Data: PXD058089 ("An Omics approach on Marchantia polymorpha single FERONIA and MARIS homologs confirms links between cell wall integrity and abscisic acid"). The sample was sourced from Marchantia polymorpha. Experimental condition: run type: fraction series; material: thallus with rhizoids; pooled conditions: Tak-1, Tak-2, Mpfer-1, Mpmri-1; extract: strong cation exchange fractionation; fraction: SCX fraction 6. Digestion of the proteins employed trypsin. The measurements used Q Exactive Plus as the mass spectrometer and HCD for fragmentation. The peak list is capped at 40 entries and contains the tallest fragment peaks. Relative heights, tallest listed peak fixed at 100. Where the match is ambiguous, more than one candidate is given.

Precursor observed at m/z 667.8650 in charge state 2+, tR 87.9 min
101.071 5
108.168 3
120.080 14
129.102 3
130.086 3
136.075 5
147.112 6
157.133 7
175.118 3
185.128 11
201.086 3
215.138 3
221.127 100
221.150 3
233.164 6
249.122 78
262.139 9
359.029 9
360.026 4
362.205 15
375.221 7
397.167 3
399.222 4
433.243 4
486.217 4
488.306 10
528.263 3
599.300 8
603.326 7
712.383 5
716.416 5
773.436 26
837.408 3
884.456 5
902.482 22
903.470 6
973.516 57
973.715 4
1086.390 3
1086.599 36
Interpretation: TFIAEGLDLIDK (confidence 99%)
Modifications: none | Monoisotopic mass: 1333.7129 Da | Error: +1.9 ppm | Matched intensity: 84% | Backbone bonds with an ion: 10 of 11 | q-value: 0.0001 | Protein match: Aminoacyl-transfer RNA synthetases class-II family profile domain-containing protein (AXG93_1913s1870, A0A176WL36) | Position in protein: 509-520 | Organism: Marchantia polymorpha | Precursor neutral mass: 1333.715 Da | Stretches of unproven order: T1-F2
Peak identities:
120.080,imm. F
129.102,y1-H2O
130.086,y1-NH3
147.112,y1
157.133,int. IA-CO
185.128,int. IA
201.086,int. AE
221.127,a2
249.122,b2
262.139,y2
362.205,b3
375.221,y3
399.222,int. GLDL
433.243,b4
488.306,y4
603.326,y5
716.416,y6
773.436,y7
902.482,y8
973.516,y9
1086.599,y10